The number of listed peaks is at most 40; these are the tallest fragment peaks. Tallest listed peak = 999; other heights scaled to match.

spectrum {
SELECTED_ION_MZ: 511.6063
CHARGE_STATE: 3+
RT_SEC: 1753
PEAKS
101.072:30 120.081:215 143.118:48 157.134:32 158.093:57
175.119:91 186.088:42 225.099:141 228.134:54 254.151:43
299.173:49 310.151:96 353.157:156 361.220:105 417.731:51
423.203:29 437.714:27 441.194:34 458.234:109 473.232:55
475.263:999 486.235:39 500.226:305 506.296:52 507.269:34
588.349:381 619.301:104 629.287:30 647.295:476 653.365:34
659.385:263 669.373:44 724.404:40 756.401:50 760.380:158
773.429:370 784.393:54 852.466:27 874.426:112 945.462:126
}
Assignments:
m/z 175.12: y1+ +R
m/z 361.22: y3+ +SV
m/z 475.26: y4+ +N
m/z 588.35: y5+ +I
m/z 659.39: y6+ +A
m/z 773.43: y7+ +N
m/z 225.10: b2+ +SH
m/z 353.16: b3+ +Q
m/z 500.23: b4+ +F
m/z 647.30: b5+ +F
m/z 760.38: b6+ +I
m/z 874.43: b7+ +N
m/z 437.71: b7++
m/z 945.46: b8+ +A
m/z 473.23: b8++
m/z 158.09: y1-NH3+
m/z 458.23: y4-NH3+
m/z 756.40: y7-NH3+
m/z 629.29: b5-H2O+
m/z 619.30: a5+
m/z 186.09: int NA
m/z 228.13: int IN
m/z 299.17: int INA
m/z 423.20: int QFF
m/z 101.07: imm Q
m/z 120.08: imm F
Assignment: SHQFFINAINSVR (confidence 99%)
Mods: none | Molecular formula: C69H105N21O19 | Theoretical neutral mass: 1531.7896 Da | Matched intensity: 88% | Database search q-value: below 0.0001 | Precursor neutral mass: 1531.797 Da | Residues the ladder does not order: S1-H2, S11-V12

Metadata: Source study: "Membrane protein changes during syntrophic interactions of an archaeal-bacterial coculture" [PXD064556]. Species in the dataset: Nitratidesulfovibrio vulgaris str. Hildenborough and Methanococcus maripaludis S2. Sample conditions: treatment: monoculture; material: whole cells; medium: CCMA medium, anaerobic, 37 °C; time: stationary phase. Protease: trypsin. Fragmentation by HCD; spectra measured on Orbitrap Exploris 480.